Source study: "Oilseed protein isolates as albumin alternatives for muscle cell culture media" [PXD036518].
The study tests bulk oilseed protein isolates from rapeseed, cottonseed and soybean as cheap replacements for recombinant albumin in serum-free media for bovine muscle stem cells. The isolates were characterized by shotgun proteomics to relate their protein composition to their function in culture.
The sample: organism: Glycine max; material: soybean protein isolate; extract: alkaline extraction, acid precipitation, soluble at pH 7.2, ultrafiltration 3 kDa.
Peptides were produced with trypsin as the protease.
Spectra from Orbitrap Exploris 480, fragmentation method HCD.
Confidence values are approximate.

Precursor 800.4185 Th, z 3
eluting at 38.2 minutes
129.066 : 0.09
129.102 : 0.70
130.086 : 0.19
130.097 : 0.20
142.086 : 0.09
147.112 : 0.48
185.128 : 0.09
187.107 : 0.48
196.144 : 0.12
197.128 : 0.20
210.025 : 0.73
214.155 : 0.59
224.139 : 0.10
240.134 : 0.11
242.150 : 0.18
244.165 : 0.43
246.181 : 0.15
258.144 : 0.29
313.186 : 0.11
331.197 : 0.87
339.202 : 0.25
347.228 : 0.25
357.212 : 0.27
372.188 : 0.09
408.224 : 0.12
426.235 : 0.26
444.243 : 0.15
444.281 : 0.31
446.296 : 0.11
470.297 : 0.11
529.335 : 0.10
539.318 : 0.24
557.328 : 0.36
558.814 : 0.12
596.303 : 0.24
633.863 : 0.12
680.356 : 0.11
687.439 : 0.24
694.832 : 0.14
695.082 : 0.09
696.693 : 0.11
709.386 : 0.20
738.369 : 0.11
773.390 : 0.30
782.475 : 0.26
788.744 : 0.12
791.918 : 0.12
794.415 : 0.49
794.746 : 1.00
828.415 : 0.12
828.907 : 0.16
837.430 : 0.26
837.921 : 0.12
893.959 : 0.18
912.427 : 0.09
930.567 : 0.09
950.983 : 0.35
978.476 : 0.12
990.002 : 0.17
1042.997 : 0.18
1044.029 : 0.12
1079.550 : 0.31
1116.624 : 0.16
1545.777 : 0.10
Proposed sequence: QIAK[+58.0055]NLQGENEGEDKGAIVTVK 75%
Precursor neutral mass: 2398.234 Da
Peak identities:
- 129.066: internal-GA
- 129.102: y(1)-H2O
- 130.086: y(1)-NH3
- 147.112: y(1)
- 185.128: internal-IA
- 214.155: a(2)
- 224.139: b(2)-H2O
- 242.150: b(2)
- 246.181: y(2)
- 258.144: internal-AK[+58.0055]
- 313.186: b(3)
- 347.228: y(3)
- 372.188: internal-AK[+58.0055]N
- 446.296: y(4)
- 558.814: y(11)^2+
- 596.303: b(5)-NH3
- 680.356: y(13)^2+
- 687.439: y(7)
- 709.386: b(6)-NH3
- 773.390: y(15)^2+
- 794.415: precursor-H2O^3+
- 794.746: precursor-NH3^3+
- 828.415: y(16)-H2O^2+
- 828.907: y(16)-NH3^2+
- 893.959: y(17)^2+
- 912.427: b(17)-NH3^2+
- 930.567: y(9)
- 950.983: y(18)^2+
- 1044.029: y(19)^2+
- 1079.550: y(20)^2+
- 1116.624: y(11)
- 1545.777: y(15)